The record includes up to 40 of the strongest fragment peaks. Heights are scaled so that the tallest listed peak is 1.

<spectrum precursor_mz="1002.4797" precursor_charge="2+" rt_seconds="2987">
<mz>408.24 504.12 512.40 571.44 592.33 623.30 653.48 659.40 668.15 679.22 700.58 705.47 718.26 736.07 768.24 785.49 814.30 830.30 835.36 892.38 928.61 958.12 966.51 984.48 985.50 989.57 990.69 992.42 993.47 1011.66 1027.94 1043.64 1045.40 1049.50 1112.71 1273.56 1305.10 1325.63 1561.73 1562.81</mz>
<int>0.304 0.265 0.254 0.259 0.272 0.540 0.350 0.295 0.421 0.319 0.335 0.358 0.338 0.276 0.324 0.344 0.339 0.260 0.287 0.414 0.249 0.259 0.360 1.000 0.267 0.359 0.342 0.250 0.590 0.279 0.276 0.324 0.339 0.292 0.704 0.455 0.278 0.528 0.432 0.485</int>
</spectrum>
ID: SNAAVQENANLGGGGSIETSK
Reliability: fairly confident
Modifications: none
Precursor mass error: -5.4 ppm
Share of listed intensity explained: 24%
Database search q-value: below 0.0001
Protein match: Myosin motor domain-containing protein (AB1Y20_008631, A0AB34IR19)
Measured neutral mass: 2002.945 Da
Order not fixed by the main ion series: S1-V5, E7-N8, A9-L11, G13-K21
Explained peaks: 571.44 -> b6, 814.30 -> b8, 835.36 -> y9, 892.38 -> y10, 993.47 -> p-H2O^2, 1112.71 -> b11, 1561.73 -> y16, 1562.81 -> y16 M+1

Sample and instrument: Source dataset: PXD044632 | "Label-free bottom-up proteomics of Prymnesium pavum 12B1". The sample was sourced from Prymnesium parvum. Sample conditions: strain: 12B1; material: lyophilized cell pellet; extract: tryptic peptides (urea/SDS lysate). Protease: trypsin. MS/MS on Orbitrap Fusion, fragmentation by CID. MS2 resolution: low (0.5 m/z tolerance).